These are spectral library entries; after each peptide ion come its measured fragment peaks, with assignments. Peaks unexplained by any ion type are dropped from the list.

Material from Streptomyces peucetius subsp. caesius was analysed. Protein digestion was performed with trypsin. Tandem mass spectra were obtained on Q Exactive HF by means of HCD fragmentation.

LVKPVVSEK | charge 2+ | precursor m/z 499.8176
70.066[5] <Imm-P> / 72.082[18] <Imm-V> / 84.045[2] <Imm-E-H2O> / 84.081[28] <Imm-K-NH3> / 86.097[41] <Imm-L/I> / 101.108[1] <Imm-K>
102.055[1] <Imm-E> / 129.103[100] <y1-H2O> / 130.087[6] <y1-NH3> / 147.113[9] <y1> / 169.134[4] <internal PV-CO> / 185.165[49] <a2>
197.129[8] <internal PV> / 213.160[17] <b2> / 228.171[5] <internal VK> / 258.145[2] <y2-H2O> / 276.156[2] <y2> / 296.197[5] <internal PVV>
325.225[2] <internal VKP> / 329.692[3] <y6 2+> / 363.188[9] <y3> / 383.231[2] <internal PVVS> / 384.734[1] <y7-H2O 2+> / 385.227[7] <y7-NH3 2+>
393.740[14] <y7 2+> / 424.293[2] <internal VKPV> / 443.273[1] <y8 2+> / 462.256[7] <y4> / 512.270[3] <internal PVVSE> / 561.326[3] <y5>
640.368[4] <y6-H2O> / 658.378[45] <y6> / 768.462[2] <y7-H2O> / 786.473[12] <y7> / 885.542[1] <y8>
Certainty: 99%

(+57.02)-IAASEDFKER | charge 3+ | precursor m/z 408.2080
86.097[49] <Imm-L/I> / 102.055[7] <Imm-E> / 112.087[9] <Imm-R-NH3> / 115.087[18] <internal AA-CO> / 120.081[21] <Imm-F> / 131.082[5] <internal AS-CO>
141.066[6] <internal AS-H2O> / 143.082[11] <internal AA> / 143.118[100] <a1> / 159.076[9] <internal AS> / 171.113[5] <b1> / 175.119[32] <y1>
189.087[6] <internal SE-CO> / 199.072[5] <internal SE-H2O> / 214.155[27] <a2> / 217.082[7] <internal SE> / 242.150[5] <b2> / 290.166[7] <y4 2+>
304.162[11] <y2> / 332.109[6] <internal SED> / 403.195[7] <y6-H2O 2+> / 432.259[12] <y3> / 455.716[21] <y7 2+> / 491.236[10] <y8 2+>
562.301[5] <y4-NH3> / 579.324[21] <y4> / 694.353[18] <y5> / 823.391[9] <y6> / 910.427[18] <y7>
Certainty: 85%

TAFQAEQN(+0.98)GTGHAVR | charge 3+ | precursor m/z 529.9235
110.072[9] <Imm-H> / 120.081[100] <Imm-F> / 145.097[48] <a2> / 155.082[8] <b2-H2O> / 173.092[37] <b2> / 175.119[32] <y1>
183.076[6] <internal AE-H2O> / 201.088[5] <internal AE> / 274.187[5] <y2> / 276.135[24] <internal FQ> / 302.151[5] <b3-H2O> / 329.145[4] <internal QAE>
340.185[5] <y7-H2O 2+> / 345.224[19] <y3> / 347.173[8] <internal AFQ> / 349.190[6] <y7 2+> / 406.703[7] <y8 2+> / 461.727[11] <y9-H2O 2+>
462.222[20] <y9-NH3 2+> / 482.283[6] <y4> / 526.249[10] <y10-H2O 2+> / 539.304[12] <y5> / 570.772[6] <y11 2+> / 640.350[5] <y6>
697.373[25] <y7> / 812.400[41] <y8> / 940.459[14] <y9> / 1069.500[6] <y10> / 1140.536[8] <y11>
Certainty: 99%